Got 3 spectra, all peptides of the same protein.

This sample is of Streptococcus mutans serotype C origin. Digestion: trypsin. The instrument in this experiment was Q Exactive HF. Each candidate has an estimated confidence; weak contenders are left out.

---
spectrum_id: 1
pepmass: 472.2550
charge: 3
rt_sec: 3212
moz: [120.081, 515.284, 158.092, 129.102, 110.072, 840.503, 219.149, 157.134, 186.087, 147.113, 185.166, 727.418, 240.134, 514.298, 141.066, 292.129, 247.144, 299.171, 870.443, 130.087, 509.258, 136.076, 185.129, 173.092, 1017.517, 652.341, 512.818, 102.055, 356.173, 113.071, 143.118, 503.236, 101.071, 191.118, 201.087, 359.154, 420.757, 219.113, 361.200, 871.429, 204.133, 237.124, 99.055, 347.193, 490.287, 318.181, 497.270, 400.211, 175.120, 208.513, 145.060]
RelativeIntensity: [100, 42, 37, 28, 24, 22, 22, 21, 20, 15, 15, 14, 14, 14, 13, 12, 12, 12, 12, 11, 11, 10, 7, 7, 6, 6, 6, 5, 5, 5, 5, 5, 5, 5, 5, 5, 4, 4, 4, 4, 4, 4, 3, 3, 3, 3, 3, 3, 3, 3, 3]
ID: NAIVFAFHPAAQ(+0.98)K, probability 98%
Peak labels: 110.072 immonium H, 120.081 immonium F, 129.102 y1-H2O, 130.087 y1-NH3, 147.113 y1, 157.134 AI-CO internal, 158.092 a2, 173.092 AQ(+0.98)-CO internal, 185.129 AI internal, 186.087 b2, 191.118 FA-CO internal, 201.087 AQ(+0.98) internal, 219.113 FA internal, 219.149 VF-CO internal, 240.134 PAA internal, 247.144 VF internal, 299.171 b3, 318.181 VFA internal, 347.193 y3, 356.173 AFH internal, 400.211 y7²⁺, 509.258 y9²⁺, 515.284 y5, 652.341 y6, 870.443 y8, 1017.517 y9

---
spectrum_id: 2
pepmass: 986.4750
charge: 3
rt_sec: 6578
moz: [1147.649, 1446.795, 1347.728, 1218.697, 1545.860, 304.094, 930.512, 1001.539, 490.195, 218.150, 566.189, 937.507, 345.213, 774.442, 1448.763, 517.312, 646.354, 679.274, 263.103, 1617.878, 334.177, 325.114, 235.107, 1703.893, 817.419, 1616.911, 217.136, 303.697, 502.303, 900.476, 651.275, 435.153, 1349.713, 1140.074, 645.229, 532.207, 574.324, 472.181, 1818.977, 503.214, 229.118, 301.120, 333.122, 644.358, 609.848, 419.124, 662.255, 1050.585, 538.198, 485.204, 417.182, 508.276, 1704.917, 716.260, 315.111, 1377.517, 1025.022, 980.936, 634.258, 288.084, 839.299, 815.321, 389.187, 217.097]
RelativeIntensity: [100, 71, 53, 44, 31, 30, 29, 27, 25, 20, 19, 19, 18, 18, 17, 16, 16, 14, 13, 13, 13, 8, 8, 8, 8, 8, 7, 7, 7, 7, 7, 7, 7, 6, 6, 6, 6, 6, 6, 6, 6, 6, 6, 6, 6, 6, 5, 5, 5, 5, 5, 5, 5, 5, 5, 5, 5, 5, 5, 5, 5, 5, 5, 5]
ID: FDN(+0.98)GMIC(+57.02)ATENSAVVEAPIYKEWLAK, probability 95%
Peak labels: 218.150 y2, 229.118 VE internal, 235.107 a2, 263.103 b2, 288.084 DN(+0.98)G internal, 304.094 N(+0.98)GM internal, 315.111 C(+57.02)AT-H2O internal, 333.122 C(+57.02)AT internal, 417.182 N(+0.98)GMI internal, 419.124 DN(+0.98)GM internal, 435.153 b4, 502.303 PIYK internal, 517.312 y4, 538.198 a5, 566.189 b5, 574.324 y9²⁺, 609.848 y10²⁺, 646.354 y5, 651.275 a6, 662.255 b6-NH3, 679.274 b6, 774.442 y6, 817.419 PIYKEW internal, 839.299 b7, 900.476 y16-H2O²⁺, 937.507 y7, 1050.585 y8, 1140.074 y20²⁺, 1147.649 y9, 1218.697 y10, 1347.728 y11, 1446.795 y12, 1545.860 y13, 1616.911 y14

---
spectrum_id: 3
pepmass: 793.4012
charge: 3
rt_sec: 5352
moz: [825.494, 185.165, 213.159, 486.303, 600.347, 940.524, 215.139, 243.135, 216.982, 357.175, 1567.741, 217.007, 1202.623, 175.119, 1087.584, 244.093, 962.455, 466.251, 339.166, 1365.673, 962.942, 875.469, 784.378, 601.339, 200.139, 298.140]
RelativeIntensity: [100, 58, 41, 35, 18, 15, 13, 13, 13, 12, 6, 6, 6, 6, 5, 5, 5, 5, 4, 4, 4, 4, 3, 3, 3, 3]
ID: LVIENLEDSYN(+0.98)FDPKNPTLR, probability 98%
Peak labels: 175.119 y1, 185.165 a2, 213.159 b2, 215.139 TL internal, 243.135 IE internal, 244.093 EN internal, 339.166 IEN-H2O internal, 357.175 IEN internal, 486.303 y4, 600.347 y5, 784.378 y13²⁺, 825.494 y7, 940.524 y8, 962.455 y16²⁺, 1087.584 y9, 1202.623 y10, 1365.673 y11, 1567.741 y13

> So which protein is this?
Aldehyde-alcohol dehydrogenase (adhE, A0AAX1K2M4).

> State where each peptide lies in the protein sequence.
NAIVFAFHPAAQK (143-155), FDNGMICATENSAVVEAPIYKEWLAK (251-276), LVIENLEDSYNFDPKNPTLR (705-724).

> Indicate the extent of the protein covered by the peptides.
59 of 889 amino acid residues (7%).